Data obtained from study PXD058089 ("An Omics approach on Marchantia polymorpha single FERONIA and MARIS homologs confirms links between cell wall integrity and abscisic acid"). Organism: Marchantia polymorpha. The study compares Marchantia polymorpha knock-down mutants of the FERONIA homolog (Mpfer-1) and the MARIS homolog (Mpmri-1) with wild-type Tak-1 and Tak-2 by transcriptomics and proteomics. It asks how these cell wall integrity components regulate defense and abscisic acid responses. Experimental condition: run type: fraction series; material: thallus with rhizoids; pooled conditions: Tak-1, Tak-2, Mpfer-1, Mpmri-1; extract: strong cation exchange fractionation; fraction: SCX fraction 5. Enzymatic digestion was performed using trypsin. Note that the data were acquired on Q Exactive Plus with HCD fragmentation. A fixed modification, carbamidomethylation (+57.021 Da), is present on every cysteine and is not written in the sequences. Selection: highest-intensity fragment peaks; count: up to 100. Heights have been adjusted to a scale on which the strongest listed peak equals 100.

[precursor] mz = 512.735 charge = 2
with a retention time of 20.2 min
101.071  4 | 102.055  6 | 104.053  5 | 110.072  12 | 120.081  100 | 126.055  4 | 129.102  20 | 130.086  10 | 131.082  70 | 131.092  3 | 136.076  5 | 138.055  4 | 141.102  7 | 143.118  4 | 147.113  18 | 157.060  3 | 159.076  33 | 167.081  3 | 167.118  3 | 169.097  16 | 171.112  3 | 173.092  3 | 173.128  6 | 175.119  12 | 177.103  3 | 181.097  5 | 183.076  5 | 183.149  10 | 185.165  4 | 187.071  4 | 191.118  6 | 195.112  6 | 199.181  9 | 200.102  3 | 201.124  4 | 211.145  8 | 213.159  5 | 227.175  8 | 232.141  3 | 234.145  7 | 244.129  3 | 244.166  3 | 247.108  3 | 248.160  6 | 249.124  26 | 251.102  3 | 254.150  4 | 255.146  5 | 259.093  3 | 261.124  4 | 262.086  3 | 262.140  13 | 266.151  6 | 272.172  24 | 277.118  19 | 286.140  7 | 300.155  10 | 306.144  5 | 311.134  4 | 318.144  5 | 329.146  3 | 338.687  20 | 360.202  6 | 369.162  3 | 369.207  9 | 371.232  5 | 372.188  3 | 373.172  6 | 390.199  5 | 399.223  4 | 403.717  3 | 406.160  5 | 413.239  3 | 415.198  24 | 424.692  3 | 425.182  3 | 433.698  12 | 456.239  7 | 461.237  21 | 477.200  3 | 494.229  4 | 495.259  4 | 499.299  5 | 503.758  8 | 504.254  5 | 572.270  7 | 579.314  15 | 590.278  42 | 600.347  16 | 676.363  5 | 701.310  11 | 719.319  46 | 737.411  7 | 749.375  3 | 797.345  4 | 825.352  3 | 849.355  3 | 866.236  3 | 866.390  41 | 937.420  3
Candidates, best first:
- SAFEEAQDK: firm
Molecular formula: C43H65N11O18
Calculated mass: 1023.4509 Da
Explained intensity: 57%
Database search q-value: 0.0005
From protein: RanBD1 domain-containing protein (AXG93_3105s1000, A0A176WK04)
Protein positions: 195-203
Neutral mass: 1023.455 Da
What each peak is:
m/z 101.071: imm. Q
m/z 102.055: imm. E
m/z 120.081: imm. F
m/z 129.102: y1-H2O
m/z 130.086: y1-NH3
m/z 131.082: a2
m/z 147.113: y1
m/z 159.076: b2
m/z 200.102: int AQ
m/z 244.129: y2-H2O
m/z 249.124: int FE-CO
m/z 259.093: int EE
m/z 262.140: y2
m/z 277.118: int FE
m/z 306.144: b3
m/z 311.134: int EAQ-H2O
m/z 329.146: int EAQ
m/z 372.188: y3-H2O
m/z 373.172: y3-NH3
m/z 390.199: y3
m/z 406.160: int FEE
m/z 424.692: y7-H2O 2+
m/z 425.182: y7-NH3 2+
m/z 433.698: y7 2+
m/z 461.237: y4
m/z 477.200: int AFEE
m/z 572.270: y5-H2O
m/z 590.278: y5
m/z 701.310: y6-H2O
m/z 719.319: y6
m/z 849.355: y7-NH3
m/z 866.390: y7
m/z 937.420: y8